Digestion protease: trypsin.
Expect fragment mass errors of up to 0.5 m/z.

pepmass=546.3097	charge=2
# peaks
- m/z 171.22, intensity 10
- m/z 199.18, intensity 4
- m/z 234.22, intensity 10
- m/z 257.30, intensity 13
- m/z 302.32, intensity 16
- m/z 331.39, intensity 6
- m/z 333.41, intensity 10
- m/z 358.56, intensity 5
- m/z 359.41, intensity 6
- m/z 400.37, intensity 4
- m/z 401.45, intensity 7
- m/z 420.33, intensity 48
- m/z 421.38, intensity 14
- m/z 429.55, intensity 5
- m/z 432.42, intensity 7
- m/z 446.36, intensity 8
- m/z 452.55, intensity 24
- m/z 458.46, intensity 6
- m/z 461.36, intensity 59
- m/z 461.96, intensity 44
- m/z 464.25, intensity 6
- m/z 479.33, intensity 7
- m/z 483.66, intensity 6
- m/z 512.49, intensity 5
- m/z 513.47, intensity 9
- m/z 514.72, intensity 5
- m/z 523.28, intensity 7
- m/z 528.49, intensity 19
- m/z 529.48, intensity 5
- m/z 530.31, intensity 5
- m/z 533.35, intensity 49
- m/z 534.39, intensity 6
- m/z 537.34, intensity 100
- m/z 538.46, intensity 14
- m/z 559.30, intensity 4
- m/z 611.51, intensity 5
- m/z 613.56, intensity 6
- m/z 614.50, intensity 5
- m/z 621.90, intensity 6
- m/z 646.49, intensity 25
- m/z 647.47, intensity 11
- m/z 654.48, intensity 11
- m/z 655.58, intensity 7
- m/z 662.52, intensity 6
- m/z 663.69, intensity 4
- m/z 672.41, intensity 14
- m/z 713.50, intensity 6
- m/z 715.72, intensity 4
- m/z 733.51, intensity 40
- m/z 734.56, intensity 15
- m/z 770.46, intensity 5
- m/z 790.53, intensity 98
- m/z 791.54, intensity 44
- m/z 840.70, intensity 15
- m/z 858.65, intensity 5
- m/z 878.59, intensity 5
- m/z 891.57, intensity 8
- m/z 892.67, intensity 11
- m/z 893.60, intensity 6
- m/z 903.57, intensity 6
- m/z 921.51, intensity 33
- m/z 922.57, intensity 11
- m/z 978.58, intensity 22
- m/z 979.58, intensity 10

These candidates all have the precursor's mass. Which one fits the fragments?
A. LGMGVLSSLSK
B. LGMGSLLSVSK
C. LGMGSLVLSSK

Final answer: B, LGMGSLLSVSK. Count the b and y ions that match: 11 for A, 17 for B and 14 for C.

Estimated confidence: 99%
Ion assignments: 234.22 [y2]; 333.41 [y3]; 420.33 [y4]; 533.35 [y5]; 646.49 [y6]; 733.51 [y7]; 790.53 [y8]; 921.51 [y9]; 461.36 [y9(2+)]; 978.58 [y10]; 171.22 [b2]; 302.32 [b3]; 446.36 [b5]; 559.30 [b6]; 672.41 [b7]; 858.65 [b9]; 903.57 [y9-18]; 452.55 [y9-18(2+)]; 654.48 [b7-18]; 331.39 [a4]; 537.34 [p-18(2+)]; 421.38 [y4 iso1]; 534.39 [y5 iso1]; 647.47 [y6 iso1]; 734.56 [y7 iso1]; 791.54 [y8 iso1]; 922.57 [y9 iso1]; 979.58 [y10 iso1]